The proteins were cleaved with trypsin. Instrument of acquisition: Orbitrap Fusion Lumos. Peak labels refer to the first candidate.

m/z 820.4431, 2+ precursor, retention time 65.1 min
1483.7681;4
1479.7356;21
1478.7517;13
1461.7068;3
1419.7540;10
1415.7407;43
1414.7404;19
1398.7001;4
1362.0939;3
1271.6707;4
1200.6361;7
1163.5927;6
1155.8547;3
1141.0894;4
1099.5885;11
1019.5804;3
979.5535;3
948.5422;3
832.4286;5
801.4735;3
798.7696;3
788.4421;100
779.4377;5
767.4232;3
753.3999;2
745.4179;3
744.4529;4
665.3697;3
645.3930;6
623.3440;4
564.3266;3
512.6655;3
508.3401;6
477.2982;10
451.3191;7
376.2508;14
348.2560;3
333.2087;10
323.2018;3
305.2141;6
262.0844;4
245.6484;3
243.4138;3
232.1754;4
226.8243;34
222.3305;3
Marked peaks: 1163.5927 is y11+, 376.2508 is b1+ +(tmtpro)-A, 477.2982 is b2+ +T, 645.3930 is b4+ +PA, 744.4529 is b5+ +V, 801.4735 is b6+ +G, 948.5422 is b7+ +F, 1019.5804 is b8+ +A, 832.4286 is y8-CH4SO+, 1099.5885 is y11-CH4SO+, 1200.6361 is y12-CH4SO+, 348.2560 is a1+, 788.4421 is prec-CH4SO++, 305.2141 is tag ion
Suggested sequence: (tmtpro)-ATPAVGFAM(ox)GLER 90%
Modifications: a TMTpro tag on the N-terminus and oxidation on M9
Chemical formula: C66[13C]7H119N17[15N]2O21S
Theoretical neutral mass: 1638.8724 Da
Intensity explained: 43%
Stretches of unproven order: P3-A4, M9-R13